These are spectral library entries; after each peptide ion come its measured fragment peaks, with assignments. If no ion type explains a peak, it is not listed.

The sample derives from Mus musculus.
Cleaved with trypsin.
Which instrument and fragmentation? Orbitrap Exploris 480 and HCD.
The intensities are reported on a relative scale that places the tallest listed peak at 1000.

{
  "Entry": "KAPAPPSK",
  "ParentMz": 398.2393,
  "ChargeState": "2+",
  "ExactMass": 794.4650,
  "peak_mz": [129.102, 130.086, 147.113, 298.674, 331.199, 428.250, 499.288, 596.339, 667.373],
  "rel": [1000, 202, 233, 59, 41, 309, 37, 117, 65],
  "label": ["y1-18", "y1-17", "y1", "y6(2+)", "y3", "y4", "y5", "y6", "y7"]
}
Confidence in the match: 99%

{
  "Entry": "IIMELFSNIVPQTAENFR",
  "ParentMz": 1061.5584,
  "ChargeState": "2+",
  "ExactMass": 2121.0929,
  "peak_mz": [120.081, 175.119, 197.128, 199.180, 227.175, 261.090, 358.215, 374.175, 436.233, 487.260, 636.313, 737.361, 945.449, 948.496, 962.468, 1174.621, 1288.662, 1375.697, 1522.764, 1635.863],
  "rel": [90, 75, 54, 74, 138, 100, 49, 190, 51, 182, 47, 48, 64, 47, 1000, 116, 125, 217, 176, 43],
  "label": ["Imm-F", "y1", "internal-VP", "a2", "b2", "internal-ME", "b3", "internal-IME", "y3", "b4", "y5", "y6", "y8-17", "b8", "y8", "y10", "y11", "y12", "y13", "y14"]
}
Confidence in the match: 99%

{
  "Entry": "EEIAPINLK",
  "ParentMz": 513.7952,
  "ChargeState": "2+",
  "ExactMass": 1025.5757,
  "peak_mz": [129.102, 130.086, 147.113, 231.096, 241.081, 259.092, 292.691, 325.187, 354.166, 357.215, 374.240, 438.273, 487.323, 584.376, 655.413, 768.503],
  "rel": [600, 519, 566, 378, 292, 384, 308, 415, 226, 178, 376, 157, 250, 1000, 469, 161],
  "label": ["y1-18", "y1-17", "y1", "a2", "b2-18", "b2", "y5(2+)", "internal-PIN", "b3-18", "y3-17", "y3", "internal-PINL", "y4", "y5", "y6", "y7"]
}
Confidence in the match: 99%

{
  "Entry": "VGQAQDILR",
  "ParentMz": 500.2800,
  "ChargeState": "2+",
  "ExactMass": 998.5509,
  "peak_mz": [129.102, 157.097, 158.092, 175.119, 288.204, 401.289, 516.315, 627.341, 644.374, 715.410, 900.491],
  "rel": [1000, 92, 79, 543, 98, 107, 123, 77, 156, 367, 275],
  "label": ["a2", "b2", "y1-17", "y1", "y2", "y3", "y4", "y5-17", "y5", "y6", "y8"]
}
Confidence in the match: 99%